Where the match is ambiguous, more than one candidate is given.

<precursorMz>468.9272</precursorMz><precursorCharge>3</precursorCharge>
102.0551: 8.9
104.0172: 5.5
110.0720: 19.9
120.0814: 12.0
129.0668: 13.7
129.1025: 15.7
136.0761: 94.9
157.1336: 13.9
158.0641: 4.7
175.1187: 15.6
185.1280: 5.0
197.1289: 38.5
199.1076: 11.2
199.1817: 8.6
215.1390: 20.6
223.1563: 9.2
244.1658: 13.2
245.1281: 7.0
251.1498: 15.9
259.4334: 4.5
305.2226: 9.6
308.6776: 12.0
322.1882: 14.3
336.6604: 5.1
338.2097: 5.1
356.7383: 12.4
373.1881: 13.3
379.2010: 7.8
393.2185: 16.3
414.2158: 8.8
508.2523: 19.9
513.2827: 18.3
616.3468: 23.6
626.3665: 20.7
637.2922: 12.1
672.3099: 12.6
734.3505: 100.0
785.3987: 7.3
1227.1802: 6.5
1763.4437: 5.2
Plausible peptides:
#1 HLYVLYPFQPK (99%)
Monoisotopic mass: 1403.7602 Da
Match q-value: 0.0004
Measured neutral mass: 1403.760 Da
Order taken from the database: H1-L2, P7-Q9, P10-K11
Peak labels: 110.0720 [Imm-H] | 120.0814 [Imm-F] | 129.1025 [y1-H2O] | 136.0761 [Imm-Y] | 223.1563 [a2] | 244.1658 [y2] | 251.1498 [b2] | 308.6776 [y5 2+] | 373.1881 [internal PFQ] | 414.2158 [b3] | 513.2827 [b4] | 616.3468 [y5] | 626.3665 [b5]

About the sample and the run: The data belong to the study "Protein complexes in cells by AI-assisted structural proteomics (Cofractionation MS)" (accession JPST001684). The sample material stems from Bacillus subtilis subsp. subtilis str. 168. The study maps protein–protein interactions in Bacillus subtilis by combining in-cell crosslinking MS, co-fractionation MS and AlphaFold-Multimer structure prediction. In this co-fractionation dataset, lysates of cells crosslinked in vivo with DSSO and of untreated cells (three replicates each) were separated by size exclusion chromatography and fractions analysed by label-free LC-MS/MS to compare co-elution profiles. Conditions of this sample: strain: 168. The sample was digested using trypsin. MS/MS acquired on Q Exactive.